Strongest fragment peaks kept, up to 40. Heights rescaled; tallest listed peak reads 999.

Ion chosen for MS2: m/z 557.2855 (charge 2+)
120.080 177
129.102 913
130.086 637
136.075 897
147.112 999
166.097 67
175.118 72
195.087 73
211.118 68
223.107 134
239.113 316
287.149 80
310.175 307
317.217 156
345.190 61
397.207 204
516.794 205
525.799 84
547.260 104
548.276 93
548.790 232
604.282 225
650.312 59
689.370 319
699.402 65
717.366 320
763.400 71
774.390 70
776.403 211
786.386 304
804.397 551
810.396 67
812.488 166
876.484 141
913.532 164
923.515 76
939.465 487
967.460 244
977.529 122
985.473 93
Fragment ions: 147.112 y1 +K, 310.175 y2 +Y, 397.207 y3 +S, 810.396 y7, 547.260 b4, 604.282 b5 +G, 717.366 b6 +I, 804.397 b7 +S, 967.460 b8 +Y, 129.102 y1-18, 130.086 y1-17, 287.149 b2-17, 786.386 b7-18, 689.370 a6, 776.403 a7, 939.465 a8, 548.276 p-18(2+), 120.080 immonium F, 136.075 immonium Y
Call: FRNEGISYK (prob. 99%)
PTMs: none; Chemical formula: C50H76N14O15; Calculated mass: 1112.5615 Da; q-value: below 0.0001; Source protein: Lysine--tRNA ligase (lysS, H9UDF1); Measured neutral mass: 1112.556 Da

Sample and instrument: The sample analysed here came from Fervidobacterium pennivorans DSM 9078. Conditions of this sample: strain: DSM 9078; genome: CP003260. Digestion protease: trypsin. Spectrometer: Orbitrap Exploris 480.